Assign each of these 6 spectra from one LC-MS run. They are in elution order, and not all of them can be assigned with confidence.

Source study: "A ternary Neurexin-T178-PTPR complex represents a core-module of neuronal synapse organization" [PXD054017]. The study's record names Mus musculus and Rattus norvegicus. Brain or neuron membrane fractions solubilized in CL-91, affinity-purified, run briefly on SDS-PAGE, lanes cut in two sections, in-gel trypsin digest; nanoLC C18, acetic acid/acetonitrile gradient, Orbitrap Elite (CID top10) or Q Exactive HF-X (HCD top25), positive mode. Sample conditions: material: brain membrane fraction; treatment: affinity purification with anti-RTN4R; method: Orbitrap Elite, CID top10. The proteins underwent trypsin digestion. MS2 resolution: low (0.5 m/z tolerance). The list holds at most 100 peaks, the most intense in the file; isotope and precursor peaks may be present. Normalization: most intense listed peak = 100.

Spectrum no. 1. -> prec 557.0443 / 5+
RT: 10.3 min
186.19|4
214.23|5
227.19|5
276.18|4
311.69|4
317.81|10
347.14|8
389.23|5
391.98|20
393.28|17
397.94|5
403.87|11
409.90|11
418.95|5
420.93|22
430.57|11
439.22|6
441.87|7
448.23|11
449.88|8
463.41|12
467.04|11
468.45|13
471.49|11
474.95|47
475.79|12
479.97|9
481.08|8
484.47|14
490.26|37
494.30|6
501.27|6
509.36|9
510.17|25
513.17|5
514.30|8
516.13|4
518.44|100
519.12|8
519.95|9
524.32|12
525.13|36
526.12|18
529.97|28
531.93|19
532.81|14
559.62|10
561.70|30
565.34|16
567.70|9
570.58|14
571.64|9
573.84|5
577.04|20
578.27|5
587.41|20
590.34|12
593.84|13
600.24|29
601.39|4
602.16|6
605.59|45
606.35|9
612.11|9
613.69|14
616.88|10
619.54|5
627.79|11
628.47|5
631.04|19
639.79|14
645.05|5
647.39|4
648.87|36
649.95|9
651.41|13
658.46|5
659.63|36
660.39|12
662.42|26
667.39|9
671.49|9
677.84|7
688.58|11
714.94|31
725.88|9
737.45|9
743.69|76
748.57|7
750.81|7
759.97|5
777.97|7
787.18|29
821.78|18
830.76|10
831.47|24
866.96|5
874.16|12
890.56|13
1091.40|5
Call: SGQSSRGERHGSS(fo)SGSSSSYGQHGSGSR
Certainty: 30%
Other contenders: (fo)-SGQSSRGERHGSSSGSSSSYGQHGSGSR 20%; SGQSSRGERHGS(fo)SSGSSSSYGQHGSGSR 20%; SGQSSRGERHGSSS(fo)GSSSSYGQHGSGSR 10%; none of these 20%
The site of the modification is ambiguous.
Measured neutral mass: 2780.185 Da
Assigned peaks (best match): 463.41 is y5, 600.24 is y6, 474.95 is y9 2+, 518.44 is y10 2+, 605.59 is y12 2+, 648.87 is y13 2+, 671.49 is b13 2+, 714.94 is b14 2+, 743.69 is b15 2+, 525.13 is b16 3+, 874.16 is b18 2+, 1091.40 is b22 2+, 389.23 is y4-NH3, 601.39 is y6 isotope

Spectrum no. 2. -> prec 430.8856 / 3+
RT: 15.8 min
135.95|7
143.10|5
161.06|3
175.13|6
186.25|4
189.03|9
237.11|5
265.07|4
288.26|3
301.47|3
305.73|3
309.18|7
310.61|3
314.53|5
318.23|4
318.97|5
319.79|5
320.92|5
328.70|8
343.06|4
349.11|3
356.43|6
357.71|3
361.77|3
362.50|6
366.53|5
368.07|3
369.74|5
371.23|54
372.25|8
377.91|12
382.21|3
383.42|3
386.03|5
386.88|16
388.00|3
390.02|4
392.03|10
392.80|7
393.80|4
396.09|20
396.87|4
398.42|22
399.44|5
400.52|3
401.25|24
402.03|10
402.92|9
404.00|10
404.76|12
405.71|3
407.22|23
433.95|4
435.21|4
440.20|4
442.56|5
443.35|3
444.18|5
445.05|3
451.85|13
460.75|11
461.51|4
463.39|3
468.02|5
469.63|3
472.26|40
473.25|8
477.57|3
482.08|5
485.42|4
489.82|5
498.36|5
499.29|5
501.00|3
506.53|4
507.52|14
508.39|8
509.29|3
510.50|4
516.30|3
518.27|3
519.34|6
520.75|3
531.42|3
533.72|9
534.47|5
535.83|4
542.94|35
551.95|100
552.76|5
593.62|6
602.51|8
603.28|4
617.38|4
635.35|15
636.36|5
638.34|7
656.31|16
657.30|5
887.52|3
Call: STSKN(deam)HYTPVR
Certainty: 98%
Modifications: deamidation on N5
Molecular formula: C55H87N17O19
Explained intensity: 47%
Measured neutral mass: 1289.635 Da
Assigned peaks: 175.13 is y1, 371.23 is y3, 472.26 is y4, 635.35 is y5, 386.88 is y6 2+, 551.95 is y9 2+, 189.03 is b2, 656.31 is b6, 328.70 is b6 2+, 460.75 is b8 2+, 377.91 is y6-H2O 2+, 542.94 is y9-H2O 2+, 401.25 is b7-H2O 2+, 451.85 is b8-H2O 2+, 161.06 is a2, 372.25 is y3 isotope, 473.25 is y4 isotope, 636.36 is y5 isotope, 657.30 is b6 isotope

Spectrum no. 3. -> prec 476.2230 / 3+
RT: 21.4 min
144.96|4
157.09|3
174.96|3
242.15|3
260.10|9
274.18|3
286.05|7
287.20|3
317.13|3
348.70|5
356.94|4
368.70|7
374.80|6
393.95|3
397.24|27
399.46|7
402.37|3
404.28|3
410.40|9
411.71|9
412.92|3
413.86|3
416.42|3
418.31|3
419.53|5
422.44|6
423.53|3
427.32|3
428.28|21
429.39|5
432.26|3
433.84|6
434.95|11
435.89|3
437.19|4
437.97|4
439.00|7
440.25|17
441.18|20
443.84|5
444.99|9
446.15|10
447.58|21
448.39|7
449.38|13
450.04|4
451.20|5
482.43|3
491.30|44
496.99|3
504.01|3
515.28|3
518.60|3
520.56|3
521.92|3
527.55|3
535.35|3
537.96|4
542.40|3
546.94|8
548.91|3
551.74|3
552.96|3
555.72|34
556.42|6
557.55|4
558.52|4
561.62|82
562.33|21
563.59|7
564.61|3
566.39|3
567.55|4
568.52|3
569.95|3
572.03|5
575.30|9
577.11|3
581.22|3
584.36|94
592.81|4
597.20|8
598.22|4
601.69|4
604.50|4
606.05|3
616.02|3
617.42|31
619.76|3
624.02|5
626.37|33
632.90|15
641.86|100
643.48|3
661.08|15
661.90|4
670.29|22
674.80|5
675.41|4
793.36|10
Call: SGDGESTPVEH(cam)VR
Certainty: 45%
Other contenders: SGDGESTPVE(cam)HVR 30%; none of these 25%
The site of the modification is ambiguous.
Measured neutral mass: 1425.647 Da
Assigned peaks (best match): 274.18 is y2, 597.20 is y4, 793.36 is y6, 397.24 is y6 2+, 491.30 is y8 2+, 555.72 is y9 2+, 584.36 is y10 2+, 641.86 is y11 2+, 670.29 is y12 2+, 260.10 is b3, 317.13 is b4, 446.15 is b5, 575.30 is y10-H2O 2+, 632.90 is y11-H2O 2+, 428.28 is y11 3+ or b5-H2O, 447.58 is y12 3+ or y7 2+, 598.22 is y4 isotope

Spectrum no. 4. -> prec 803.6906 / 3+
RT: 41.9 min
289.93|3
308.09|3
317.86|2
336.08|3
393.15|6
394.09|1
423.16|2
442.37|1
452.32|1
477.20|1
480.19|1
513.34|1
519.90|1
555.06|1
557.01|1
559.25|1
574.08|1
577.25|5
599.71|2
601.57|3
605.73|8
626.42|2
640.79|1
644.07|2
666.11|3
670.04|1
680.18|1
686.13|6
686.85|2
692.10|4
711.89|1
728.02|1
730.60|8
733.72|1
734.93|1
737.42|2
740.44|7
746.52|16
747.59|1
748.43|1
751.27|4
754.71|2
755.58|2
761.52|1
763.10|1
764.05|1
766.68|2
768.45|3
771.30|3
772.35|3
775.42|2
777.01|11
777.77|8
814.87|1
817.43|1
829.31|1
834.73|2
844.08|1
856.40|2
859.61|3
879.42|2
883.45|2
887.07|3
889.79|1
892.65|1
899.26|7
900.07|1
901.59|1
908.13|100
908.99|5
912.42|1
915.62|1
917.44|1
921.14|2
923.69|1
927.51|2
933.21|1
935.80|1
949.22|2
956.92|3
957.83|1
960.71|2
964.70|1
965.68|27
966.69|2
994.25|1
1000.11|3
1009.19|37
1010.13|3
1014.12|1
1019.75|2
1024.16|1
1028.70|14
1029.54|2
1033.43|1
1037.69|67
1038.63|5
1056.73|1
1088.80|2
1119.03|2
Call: (fo)-GSYGSDPEEEEYRQQLAAHSK
Certainty: 85%
Other contenders: none of these 15%
Modifications: formylation on the N-terminus
Molecular formula: C101H149N29O40
Explained intensity: 63%
Measured neutral mass: 2408.050 Da
Assigned peaks: 601.57 is y10 2+, 666.11 is y11 2+, 730.60 is y12 2+, 859.61 is y14 2+, 908.13 is y15 2+, 605.73 is y15 3+, 965.68 is y16 2+, 1009.19 is y17 2+, 1037.69 is y18 2+, 746.52 is y19 3+, 336.08 is b3, 393.15 is b4, 1028.70 is y18-H2O 2+, 577.25 is b6-H2O, 308.09 is a3, 394.09 is b4 isotope

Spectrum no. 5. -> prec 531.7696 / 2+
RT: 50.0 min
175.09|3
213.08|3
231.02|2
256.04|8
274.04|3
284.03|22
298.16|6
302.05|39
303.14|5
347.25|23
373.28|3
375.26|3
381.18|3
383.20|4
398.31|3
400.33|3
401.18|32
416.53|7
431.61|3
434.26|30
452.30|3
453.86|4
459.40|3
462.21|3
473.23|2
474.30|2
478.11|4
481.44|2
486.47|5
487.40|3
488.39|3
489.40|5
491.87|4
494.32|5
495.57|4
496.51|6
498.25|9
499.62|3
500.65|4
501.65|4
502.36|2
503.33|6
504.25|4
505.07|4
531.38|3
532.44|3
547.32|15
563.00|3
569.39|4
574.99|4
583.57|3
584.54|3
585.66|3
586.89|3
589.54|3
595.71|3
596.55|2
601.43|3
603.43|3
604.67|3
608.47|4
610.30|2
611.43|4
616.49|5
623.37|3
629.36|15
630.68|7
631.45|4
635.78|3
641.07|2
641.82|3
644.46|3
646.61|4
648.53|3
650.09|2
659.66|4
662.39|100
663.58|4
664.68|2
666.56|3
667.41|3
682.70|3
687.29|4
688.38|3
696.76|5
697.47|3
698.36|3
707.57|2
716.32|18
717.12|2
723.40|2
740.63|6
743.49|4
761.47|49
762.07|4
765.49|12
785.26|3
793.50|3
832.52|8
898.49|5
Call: (fo)-DSAVDLSSLK
Certainty: 65%
Other contenders: DS(fo)AVDLSSLK 25%
The site of the modification is ambiguous.
Measured neutral mass: 1061.525 Da
Assigned peaks (best match): 347.25 is y3, 434.26 is y4, 547.32 is y5, 662.39 is y6, 761.47 is y7, 832.52 is y8, 231.02 is b2, 302.05 is b3, 401.18 is b4, 629.36 is b6, 716.32 is b7, 213.08 is b2-H2O, 284.03 is b3-H2O, 383.20 is b4-H2O, 498.25 is b5-H2O, 663.58 is y6 isotope, 717.12 is b7 isotope

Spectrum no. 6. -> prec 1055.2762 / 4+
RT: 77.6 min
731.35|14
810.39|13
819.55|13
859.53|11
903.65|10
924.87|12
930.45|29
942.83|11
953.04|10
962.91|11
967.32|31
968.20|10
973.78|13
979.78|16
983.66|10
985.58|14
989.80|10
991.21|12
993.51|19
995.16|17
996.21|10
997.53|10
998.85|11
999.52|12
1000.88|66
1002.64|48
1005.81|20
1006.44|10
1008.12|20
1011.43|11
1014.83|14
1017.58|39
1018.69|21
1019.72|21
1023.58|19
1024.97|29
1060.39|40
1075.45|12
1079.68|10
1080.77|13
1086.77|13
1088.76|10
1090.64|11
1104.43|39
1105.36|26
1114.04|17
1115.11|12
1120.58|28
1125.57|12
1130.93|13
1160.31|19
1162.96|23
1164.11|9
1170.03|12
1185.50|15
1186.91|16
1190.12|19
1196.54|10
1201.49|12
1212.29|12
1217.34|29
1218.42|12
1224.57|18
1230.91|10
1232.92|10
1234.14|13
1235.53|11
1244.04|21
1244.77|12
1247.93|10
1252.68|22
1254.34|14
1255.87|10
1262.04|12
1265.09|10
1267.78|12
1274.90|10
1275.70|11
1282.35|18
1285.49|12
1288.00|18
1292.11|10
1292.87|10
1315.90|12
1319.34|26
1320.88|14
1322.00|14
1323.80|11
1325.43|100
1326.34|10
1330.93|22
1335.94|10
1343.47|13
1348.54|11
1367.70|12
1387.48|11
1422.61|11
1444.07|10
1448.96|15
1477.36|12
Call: LRTESIEEHATPN(deam)SAPAQWPGVSSLINLLSSAQDEDQPK as its M+1 isotope
Certainty: 50%
Other contenders: LRTESIEEHATPNSAPAQWPGVSSLINLLSSAQDEDQPK as its M+2 isotope 35%; none of these 15%
A deamidated peptide is hard to tell from a heavier isotope of the unmodified one.
Measured neutral mass: 4217.076 Da (M+1 peak)
Assigned peaks (best match): 731.35 is y6, 859.53 is y7, 930.45 is y8, 1017.58 is y9, 1104.43 is y10, 1267.78 is b11, 967.32 is b18 2+, 1060.39 is b19 2+, 1230.91 is b23 2+, 1387.48 is b26 2+, 1325.43 is b37 3+, 1000.88 is y19 2+ or b28 3+, 1330.93 is b25 2+ or y12, 1018.69 is y9 isotope, 1105.36 is y10 isotope